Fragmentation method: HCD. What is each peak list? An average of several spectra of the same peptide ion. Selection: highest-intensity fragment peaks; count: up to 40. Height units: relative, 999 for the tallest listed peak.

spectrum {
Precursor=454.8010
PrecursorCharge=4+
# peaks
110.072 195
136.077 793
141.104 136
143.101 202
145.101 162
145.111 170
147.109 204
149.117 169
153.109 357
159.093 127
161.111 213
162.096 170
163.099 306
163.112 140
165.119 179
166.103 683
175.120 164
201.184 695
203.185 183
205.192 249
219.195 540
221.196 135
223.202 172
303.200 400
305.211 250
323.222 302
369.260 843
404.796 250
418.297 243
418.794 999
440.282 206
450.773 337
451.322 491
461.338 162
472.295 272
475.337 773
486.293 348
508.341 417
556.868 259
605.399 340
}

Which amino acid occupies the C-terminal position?
The residue is lysine (K).

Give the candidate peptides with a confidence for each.
[iTRAQ8plex]-K[iTRAQ8plex]VIYVPGK[iTRAQ8plex]
Assignment confidence: firm

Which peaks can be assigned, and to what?
b2^2 418.794
b1^2 369.260
immonium Y 136.077
b3^2 475.337
y1 451.322
y2 508.341
y3^2 303.200
b4^2 556.868
whole tag 305.211